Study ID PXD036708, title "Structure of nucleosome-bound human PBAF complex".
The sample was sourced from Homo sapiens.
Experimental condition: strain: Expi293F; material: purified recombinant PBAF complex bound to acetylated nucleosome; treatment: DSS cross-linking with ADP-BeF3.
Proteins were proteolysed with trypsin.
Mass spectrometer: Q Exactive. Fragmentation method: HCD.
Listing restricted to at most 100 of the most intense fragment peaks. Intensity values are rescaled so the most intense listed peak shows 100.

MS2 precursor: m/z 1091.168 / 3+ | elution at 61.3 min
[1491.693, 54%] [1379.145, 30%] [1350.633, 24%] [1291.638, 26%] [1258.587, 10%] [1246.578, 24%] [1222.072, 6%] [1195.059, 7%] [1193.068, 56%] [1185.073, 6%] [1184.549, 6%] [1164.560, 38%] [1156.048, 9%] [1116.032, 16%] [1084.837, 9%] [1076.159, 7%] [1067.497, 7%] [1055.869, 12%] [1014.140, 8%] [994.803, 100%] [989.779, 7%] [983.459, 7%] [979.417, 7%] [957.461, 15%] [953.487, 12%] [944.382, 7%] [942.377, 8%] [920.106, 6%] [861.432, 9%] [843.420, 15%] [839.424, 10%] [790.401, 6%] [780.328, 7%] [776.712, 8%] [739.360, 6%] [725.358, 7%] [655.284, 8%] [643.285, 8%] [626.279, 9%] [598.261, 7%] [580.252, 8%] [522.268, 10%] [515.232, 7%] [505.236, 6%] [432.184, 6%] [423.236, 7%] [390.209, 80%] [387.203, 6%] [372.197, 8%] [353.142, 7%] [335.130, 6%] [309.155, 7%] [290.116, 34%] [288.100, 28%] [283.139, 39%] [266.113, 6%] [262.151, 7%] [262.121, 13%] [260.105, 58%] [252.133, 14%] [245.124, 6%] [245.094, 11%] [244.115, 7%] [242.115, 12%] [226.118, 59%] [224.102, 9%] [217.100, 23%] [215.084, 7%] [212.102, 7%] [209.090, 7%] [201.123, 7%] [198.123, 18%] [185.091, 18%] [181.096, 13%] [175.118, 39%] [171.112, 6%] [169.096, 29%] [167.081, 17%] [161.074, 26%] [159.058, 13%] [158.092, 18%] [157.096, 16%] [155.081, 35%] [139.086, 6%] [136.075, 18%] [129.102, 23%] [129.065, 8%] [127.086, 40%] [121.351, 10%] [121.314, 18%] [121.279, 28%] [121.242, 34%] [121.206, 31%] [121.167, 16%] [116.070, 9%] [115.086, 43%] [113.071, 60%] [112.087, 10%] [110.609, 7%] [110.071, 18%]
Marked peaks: y1 (175.12); y2 (262.15); y3 (390.21); y4 (505.24); y7 (780.33); y9 (979.42); y12 (1246.58); y16 2+ (843.42); y19 2+ (957.46); y21 2+ (1067.50); y22 2+ (1116.03); y23 2+ (1164.56); y24 2+ (1193.07); y25 2+ (1258.59); y27 2+ (1350.63); y28 2+ (1379.15); y30 2+ (1491.69); y30 3+ (994.80); b2 (290.12); b4 (515.23); b9 (944.38); y1-NH3 (158.09); y2-NH3 (245.12); y3-H2O (372.20); y4-H2O 2+ (244.12); y23-NH3 2+ (1156.05); y24-NH3 2+ (1184.55); a1 (161.07); a2 (262.12); int GPS-H2O (224.10); int GPS (242.12); int GPP (252.13); int PQG (283.14); int GPPG (309.16); int PGYGG (432.18); int PQGPSM (598.26); immonium R-NH3 (112.09); immonium Y (136.08)
Top candidate: (+57.02)-MTPQGPSMGPPGYGGNPSVRPGLAQSGMDQSR (55%); M(+57.02)TPQGPSMGPPGYGGNPSVRPGLAQSGMDQSR (15%)
Precursor neutral mass: 3270.482 Da